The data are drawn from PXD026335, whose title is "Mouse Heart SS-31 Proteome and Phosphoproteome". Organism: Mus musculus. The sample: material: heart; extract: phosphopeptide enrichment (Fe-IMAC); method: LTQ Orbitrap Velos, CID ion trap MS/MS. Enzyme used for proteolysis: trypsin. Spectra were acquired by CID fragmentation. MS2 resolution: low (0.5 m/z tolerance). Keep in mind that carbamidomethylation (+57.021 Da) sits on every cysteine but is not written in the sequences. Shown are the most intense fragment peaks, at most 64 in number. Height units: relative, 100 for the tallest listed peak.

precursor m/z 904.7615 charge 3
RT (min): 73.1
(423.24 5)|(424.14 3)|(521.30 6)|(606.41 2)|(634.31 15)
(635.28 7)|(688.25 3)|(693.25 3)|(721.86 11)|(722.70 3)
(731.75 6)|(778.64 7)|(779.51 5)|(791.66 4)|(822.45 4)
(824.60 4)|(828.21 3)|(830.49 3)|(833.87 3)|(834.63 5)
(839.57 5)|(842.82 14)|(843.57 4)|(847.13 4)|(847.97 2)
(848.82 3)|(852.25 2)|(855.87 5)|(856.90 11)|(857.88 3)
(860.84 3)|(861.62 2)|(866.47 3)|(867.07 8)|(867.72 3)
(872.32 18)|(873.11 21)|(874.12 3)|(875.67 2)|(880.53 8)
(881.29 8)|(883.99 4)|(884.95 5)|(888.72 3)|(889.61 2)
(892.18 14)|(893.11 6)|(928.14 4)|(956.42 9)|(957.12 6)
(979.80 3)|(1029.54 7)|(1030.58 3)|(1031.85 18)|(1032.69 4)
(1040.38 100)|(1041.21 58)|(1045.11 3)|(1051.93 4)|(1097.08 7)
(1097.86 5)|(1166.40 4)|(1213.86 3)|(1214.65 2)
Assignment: [Gln->pyro-Glu]-QNS[Phospho]QLPAQVQNGPSQEELEIQRR [90%]
PTMs: cyclisation to pyroglutamate on the N-terminus and phosphorylation on S3
Chemical formula: C109H179N36O43P
Calculated monoisotopic mass: 2711.2664 Da
Mass error: -1.4 ppm
Intensity explained: 43%
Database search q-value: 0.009
Protein: Protein enabled homolog (Enah, Q03173)
Location: 142-164
Organism: Mus musculus
Measured neutral mass: 2711.263 Da
Order taken from the database: Q1-Q4, P6-A7, G12-R23
Assigned peaks: 423.24 = b4-H3PO4; 521.30 = b4; 634.31 = b5; 635.28 = b5 isotope; 721.86 = y12++; 778.64 = y13++; 842.82 = y14++; 872.32 = precursor-H3PO4+++; 892.18 = y15++; 956.42 = y16++; 1029.54 = b9; 1030.58 = b9 isotope; 1040.38 = y18++